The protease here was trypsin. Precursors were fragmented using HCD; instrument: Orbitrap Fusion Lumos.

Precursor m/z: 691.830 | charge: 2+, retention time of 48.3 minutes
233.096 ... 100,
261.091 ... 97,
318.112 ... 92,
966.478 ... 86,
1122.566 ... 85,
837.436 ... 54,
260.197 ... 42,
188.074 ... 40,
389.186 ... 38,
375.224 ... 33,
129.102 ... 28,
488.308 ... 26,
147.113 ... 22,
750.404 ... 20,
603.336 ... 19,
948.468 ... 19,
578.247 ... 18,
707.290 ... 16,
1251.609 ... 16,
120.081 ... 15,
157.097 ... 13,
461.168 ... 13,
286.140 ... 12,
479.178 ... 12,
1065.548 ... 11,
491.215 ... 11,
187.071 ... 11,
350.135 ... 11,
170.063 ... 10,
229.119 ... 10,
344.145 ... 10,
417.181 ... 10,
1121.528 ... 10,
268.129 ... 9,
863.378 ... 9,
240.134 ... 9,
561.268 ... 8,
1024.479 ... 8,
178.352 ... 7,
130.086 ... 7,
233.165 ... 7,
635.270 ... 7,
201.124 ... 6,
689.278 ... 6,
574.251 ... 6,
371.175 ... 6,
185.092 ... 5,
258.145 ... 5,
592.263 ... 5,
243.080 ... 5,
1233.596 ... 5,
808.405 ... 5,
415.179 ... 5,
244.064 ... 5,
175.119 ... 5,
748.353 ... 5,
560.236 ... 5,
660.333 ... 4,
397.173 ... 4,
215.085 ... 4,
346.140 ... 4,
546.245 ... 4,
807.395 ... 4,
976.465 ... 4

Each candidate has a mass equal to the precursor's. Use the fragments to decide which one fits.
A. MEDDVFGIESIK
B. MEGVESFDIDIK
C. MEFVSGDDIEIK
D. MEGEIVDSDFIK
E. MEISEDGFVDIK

Candidate B, MEGVESFDIDIK. Matched b and y ions: 5 for A, 14 for B, 5 for C, 8 for D and 6 for E.

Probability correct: 0.99
Fragment assignments:
120.081	imm. F
129.102	y1-H2O
130.086	y1-NH3
147.113	y1
157.097	int GV
187.071	int EG
201.124	int VE-CO
229.119	int VE
233.096	a2
243.080	b2-H2O
260.197	y2
261.091	b2
268.129	int EGV-H2O
286.140	int EGV
318.112	b3
344.145	int DID
350.135	int SFD
375.224	y3
389.186	a4
417.181	b4
479.178	int ESFD
488.308	y4
491.215	int FDID
603.336	y5
750.404	y6
837.436	y7
948.468	y8-H2O
966.478	y8
1065.548	y9
1122.566	y10
1233.596	y11-H2O
1251.609	y11